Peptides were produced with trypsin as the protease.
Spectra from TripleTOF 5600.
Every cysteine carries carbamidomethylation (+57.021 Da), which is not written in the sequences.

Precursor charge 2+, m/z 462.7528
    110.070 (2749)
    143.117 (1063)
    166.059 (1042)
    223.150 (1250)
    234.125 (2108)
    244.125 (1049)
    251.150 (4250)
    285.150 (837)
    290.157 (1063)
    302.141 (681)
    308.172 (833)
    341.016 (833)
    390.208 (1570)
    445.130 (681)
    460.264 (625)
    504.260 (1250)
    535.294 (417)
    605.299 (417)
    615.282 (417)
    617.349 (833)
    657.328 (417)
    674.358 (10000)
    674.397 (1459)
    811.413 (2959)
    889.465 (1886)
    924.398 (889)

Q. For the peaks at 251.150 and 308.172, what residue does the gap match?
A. The step is 57.022; glycine (G) has residue mass 57.021 and matches it.

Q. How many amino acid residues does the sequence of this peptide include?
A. Length: 9 residues.

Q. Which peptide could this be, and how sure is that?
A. LHGLNASGR
Confidence in the match: very high
Other contenders: nothing close

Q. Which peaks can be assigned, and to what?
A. 110.07 imm. H, 251.15 b2, 290.16 b3-H2O, 302.14 y3-NH3, 308.17 b3, 390.21 y4, 504.26 y5, 535.29 b5, 617.35 y6, 657.33 y7-NH3, 674.36 y7, 811.41 y8

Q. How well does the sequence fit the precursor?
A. Calculated m/z 462.7541 implies an error of -2.9 ppm.

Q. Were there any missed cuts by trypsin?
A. No missed cleavages.

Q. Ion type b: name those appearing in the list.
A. b2, b3 and b5.